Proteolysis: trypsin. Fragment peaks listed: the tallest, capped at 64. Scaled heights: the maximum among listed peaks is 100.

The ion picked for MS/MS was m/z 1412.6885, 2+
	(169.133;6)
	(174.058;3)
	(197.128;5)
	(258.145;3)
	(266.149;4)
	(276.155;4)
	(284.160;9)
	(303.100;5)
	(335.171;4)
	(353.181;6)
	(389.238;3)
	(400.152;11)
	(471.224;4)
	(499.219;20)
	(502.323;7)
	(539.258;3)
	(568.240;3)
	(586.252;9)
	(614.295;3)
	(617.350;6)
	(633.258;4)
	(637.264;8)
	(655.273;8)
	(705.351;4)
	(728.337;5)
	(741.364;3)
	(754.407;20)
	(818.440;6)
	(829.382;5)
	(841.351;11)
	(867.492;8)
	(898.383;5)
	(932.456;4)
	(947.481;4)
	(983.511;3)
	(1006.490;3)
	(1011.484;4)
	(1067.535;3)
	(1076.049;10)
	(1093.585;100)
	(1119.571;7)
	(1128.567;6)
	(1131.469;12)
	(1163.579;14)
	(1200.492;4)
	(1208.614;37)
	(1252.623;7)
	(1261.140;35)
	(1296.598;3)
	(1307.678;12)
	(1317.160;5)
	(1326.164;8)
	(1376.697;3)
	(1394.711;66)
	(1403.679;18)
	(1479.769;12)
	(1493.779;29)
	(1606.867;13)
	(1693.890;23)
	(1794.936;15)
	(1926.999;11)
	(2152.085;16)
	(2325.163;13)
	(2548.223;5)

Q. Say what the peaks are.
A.
ion	m/z
y2+ +EK	276.155
y3+ +I	389.238
y4+ +L	502.323
y5+ +D	617.350
y6+ +H	754.407
y7+ +I	867.492
y9+ +PE	1093.585
y10+ +D	1208.614
y11+ +V	1307.678
y12+ +S	1394.711
y13+ +V	1493.779
y14+ +L	1606.867
y15+ +S	1693.890
y16+ +T	1794.936
y18++ +GN	983.511
y19+ +W	2152.085
y21++ +SS	1163.579
y24++ +EPV	1326.164
b1+ +[Acetyl]-M	174.058
b2+ +E	303.100
b3+ +P	400.152
b4+ +V	499.219
b5+ +S	586.252
b10+	1131.469
y2-H2O+	258.145
y12-H2O+	1376.697
y19-H2O++	1067.535
y23-H2O++	1252.623
y24-H2O++	1317.160
b5-H2O+	568.240
b6-H2O+	655.273
b7-H2O+	841.351
b8-H2O+	898.383
b11-H2O+	1200.492
a4+	471.224
parent-H2O++	1403.679
int. PV-CO	169.133
int. PV	197.128
int. PVS-H2O	266.149
int. PVS	284.160
int. PVSSWG	614.295
int. PEIHDL	705.351

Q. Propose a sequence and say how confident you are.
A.
#1 [Acetyl]-MEPVSSWGNTSLVSVDPEIHDLIEK (near certain)

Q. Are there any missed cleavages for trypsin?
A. None present.

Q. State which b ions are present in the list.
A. b1, b2, b3, b4, b5 and b10.